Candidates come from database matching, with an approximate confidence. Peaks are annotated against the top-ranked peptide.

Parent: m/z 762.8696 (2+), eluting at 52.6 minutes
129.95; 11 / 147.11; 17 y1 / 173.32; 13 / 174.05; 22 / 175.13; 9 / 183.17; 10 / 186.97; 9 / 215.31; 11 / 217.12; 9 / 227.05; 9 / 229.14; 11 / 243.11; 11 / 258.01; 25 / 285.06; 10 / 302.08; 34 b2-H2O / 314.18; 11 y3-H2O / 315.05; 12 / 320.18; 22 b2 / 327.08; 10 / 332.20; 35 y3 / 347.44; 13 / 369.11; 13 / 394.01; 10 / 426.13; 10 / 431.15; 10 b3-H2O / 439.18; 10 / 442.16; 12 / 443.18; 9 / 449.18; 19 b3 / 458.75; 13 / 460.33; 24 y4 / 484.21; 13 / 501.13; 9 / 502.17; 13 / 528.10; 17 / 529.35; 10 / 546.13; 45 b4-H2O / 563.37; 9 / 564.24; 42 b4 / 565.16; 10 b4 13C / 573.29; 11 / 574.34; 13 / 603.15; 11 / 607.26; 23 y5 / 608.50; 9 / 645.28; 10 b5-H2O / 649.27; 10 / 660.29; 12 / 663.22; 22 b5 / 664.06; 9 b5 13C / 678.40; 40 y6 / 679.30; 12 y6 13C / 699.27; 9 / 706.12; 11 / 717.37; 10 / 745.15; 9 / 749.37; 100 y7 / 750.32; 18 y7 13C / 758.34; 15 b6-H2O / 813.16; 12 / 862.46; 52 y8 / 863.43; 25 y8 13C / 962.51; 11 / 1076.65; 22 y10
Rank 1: TW(+31.99)EDVIAAFQNAK
Conf.: 90%
Intensity explained: 57%
Cleavages seen: 10 of 12
Protein match: Extracellular solute-binding protein family 1 (Ccel_2112, B8I424)
Location: 201-213
Taxon: Ruminiclostridium cellulolyticum

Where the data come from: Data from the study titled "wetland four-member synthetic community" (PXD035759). Digestion protease: trypsin. Peptides were fragmented with HCD and the spectra were recorded on LTQ Orbitrap Elite. MS2 resolution: low (0.5 m/z tolerance).